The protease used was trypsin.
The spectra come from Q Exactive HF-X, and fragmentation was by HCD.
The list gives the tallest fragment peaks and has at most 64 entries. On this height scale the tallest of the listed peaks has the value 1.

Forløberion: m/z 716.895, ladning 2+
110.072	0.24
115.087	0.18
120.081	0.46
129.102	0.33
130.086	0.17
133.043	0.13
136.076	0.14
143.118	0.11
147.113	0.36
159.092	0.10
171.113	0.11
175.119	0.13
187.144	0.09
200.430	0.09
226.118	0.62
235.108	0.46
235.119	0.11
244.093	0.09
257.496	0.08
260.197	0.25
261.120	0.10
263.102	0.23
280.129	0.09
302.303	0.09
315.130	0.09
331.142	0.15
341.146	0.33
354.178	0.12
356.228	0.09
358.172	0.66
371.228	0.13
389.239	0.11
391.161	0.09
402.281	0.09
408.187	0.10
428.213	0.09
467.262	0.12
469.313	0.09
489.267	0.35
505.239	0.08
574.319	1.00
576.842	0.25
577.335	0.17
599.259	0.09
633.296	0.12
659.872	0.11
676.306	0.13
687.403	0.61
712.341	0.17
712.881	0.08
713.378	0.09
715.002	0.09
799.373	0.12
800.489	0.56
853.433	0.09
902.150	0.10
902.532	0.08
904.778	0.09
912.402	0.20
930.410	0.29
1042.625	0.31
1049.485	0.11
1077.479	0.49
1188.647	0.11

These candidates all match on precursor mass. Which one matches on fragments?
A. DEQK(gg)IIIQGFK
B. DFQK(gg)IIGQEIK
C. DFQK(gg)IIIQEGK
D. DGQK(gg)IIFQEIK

Selected: B, DFQK(gg)IIGQEIK.

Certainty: 0.99
Peak identities: 120.081: immonium F | 129.102: y1-H2O | 130.086: y1-NH3 | 143.118: int. IG-CO | 147.113: y1 | 171.113: int. IG | 235.108: a2 | 260.197: y2 | 263.102: b2 | 315.130: int. GQE | 356.228: int. K(gg)I | 371.228: y3-H2O | 389.239: y3 | 391.161: b3 | 428.213: int. IGQE | 469.313: int. K(gg)II | 574.319: y5 | 576.842: y9-H2O++ | 577.335: y9-NH3++ | 633.296: b4 | 687.403: y6 | 800.489: y7 | 1042.625: y8